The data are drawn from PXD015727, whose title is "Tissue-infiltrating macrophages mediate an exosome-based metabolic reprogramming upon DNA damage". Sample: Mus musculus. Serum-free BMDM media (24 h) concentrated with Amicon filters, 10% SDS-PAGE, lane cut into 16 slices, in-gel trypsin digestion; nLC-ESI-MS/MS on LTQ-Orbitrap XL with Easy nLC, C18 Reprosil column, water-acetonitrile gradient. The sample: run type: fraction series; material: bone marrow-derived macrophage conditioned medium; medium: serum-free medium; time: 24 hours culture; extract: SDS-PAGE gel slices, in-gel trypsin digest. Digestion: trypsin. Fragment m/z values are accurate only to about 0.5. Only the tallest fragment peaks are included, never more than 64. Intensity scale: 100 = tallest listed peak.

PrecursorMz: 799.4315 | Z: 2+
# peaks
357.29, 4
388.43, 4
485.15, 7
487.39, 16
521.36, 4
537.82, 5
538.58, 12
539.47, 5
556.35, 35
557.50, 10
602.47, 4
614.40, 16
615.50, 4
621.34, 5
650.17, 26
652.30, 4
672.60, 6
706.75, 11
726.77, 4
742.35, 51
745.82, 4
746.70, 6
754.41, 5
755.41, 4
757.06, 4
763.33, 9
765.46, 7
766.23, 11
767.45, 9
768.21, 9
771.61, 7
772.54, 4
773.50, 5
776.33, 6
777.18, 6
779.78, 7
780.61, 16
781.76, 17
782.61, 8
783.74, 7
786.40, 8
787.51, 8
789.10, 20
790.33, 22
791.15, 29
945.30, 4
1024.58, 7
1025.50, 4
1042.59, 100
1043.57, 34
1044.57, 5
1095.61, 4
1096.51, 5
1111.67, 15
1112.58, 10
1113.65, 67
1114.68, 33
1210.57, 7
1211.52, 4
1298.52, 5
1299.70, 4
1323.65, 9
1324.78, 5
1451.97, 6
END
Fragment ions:
ion	m/z
y9	1042.59
y10	1113.65
y14^2	742.35
b6	556.35
y9+i	1043.57
y10+i	1114.68
y12^2	650.17
parent-H2O^2	790.33
y4	487.39
b11	1111.67
y13^2	706.75
b11+i	1112.58
b8	767.45
b13	1323.65
b12	1210.57
y9-H2O	1024.58
y11^2	621.34
b13+i	1324.78
y10-NH3	1096.51
b4	357.29
y5	602.47
y10-H2O	1095.61
y3	388.43
b12+i	1211.52
Best match: DALGKAPNQTDVLQK [0.99]
Mods: none
Explained intensity: 61%
Bond coverage: 11 of 14